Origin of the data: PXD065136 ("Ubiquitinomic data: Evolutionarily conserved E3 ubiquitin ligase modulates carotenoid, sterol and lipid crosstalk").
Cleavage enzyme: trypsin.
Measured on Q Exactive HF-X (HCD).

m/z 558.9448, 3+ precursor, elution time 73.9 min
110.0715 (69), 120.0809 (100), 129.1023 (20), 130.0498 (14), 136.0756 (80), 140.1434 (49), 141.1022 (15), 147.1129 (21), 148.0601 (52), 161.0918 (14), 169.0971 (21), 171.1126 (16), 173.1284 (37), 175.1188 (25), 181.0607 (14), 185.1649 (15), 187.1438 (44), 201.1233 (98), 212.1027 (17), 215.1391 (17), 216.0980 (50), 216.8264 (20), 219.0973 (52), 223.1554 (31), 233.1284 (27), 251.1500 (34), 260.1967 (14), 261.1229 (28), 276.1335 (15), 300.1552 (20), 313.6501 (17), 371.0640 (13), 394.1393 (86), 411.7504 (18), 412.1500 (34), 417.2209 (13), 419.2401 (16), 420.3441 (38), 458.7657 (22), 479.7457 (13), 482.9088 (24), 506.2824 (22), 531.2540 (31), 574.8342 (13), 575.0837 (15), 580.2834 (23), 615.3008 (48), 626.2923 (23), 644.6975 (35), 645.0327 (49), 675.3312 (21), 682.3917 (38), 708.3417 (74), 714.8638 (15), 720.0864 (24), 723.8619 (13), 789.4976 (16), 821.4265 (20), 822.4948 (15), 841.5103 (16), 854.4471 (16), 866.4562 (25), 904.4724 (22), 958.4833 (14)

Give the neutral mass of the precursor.
1673.813 Da, obtained as 3 × (m/z − 1.00728).

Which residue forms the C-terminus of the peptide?
Arginine, i.e. R.

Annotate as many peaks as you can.
175.1188 -> y1 +R; 417.2209 -> y4 +GNA; 580.2834 -> y5 +Y; 708.3417 -> y7 +GA; 821.4265 -> y8 +I; 958.4833 -> y9 +H; 479.7457 -> y9++; 675.3312 -> y12++ +YVE; 723.8619 -> y13++ +P; 482.9088 -> y13+++; 201.1233 -> a2; 626.2923 -> PYVEH internal; 110.0715 -> imm(H); 136.0756 -> imm(Y)

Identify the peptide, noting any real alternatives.
DLPYVEHIGAYGNAR 99%